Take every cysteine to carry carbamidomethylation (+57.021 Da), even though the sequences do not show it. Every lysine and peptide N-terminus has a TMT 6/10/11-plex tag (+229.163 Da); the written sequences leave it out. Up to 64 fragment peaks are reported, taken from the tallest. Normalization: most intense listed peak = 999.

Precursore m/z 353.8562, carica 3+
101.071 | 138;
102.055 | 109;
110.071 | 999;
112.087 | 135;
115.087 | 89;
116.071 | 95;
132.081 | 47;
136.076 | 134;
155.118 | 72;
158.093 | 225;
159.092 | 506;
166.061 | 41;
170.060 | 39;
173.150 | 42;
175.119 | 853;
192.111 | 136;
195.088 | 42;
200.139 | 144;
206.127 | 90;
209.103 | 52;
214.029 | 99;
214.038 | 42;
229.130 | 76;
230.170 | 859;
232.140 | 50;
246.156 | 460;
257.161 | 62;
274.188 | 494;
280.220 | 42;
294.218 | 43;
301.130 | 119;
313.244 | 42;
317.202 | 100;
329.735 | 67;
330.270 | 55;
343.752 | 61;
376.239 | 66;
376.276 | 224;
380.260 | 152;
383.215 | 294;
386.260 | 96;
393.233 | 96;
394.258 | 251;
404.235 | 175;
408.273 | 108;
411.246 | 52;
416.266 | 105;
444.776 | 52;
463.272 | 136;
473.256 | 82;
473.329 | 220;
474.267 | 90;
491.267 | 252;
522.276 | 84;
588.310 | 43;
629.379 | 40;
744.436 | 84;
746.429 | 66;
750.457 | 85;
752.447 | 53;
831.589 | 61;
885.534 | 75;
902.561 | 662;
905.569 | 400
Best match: SSSWHAR
Probability: 0.95
Modified residues: only the fixed ones; Elemental formula: C43[13C]4H71N14[15N]O13; Calculated monoisotopic mass: 1058.5460 Da; Error: +0.7 ppm; Matched intensity: 50%; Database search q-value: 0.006; Protein: Proteasome activator complex subunit 4 (PSME4, Q14997); Residues: 1652-1658; Measured neutral mass: 1058.547 Da; Order not fixed by the main ion series: none
Annotation:
  175.119 y1
  246.156 y2
  383.215 y3
  192.111 y3^2
  317.202 b1
  404.235 b2
  491.267 b3
  158.093 y1-NH3
  229.130 y2-NH3
  473.256 b3-H2O
  376.239 a2
  463.272 a3
  209.103 internal HA
  110.071 H immonium
  112.087 R-NH3 immonium
  159.092 W immonium
  230.170 cleaved tag

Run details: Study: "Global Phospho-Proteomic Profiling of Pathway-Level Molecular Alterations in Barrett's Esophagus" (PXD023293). The sample was sourced from Homo sapiens. Conditions of this sample: material: esophageal biopsy; multiplexed: Barrett's esophagus, paired adjacent normal and non-Barrett's control biopsies. Protease: trypsin. Acquired on Q Exactive HF-X. Fragment m/z values are singly charged equivalents where a charge could be assigned, and as recorded otherwise.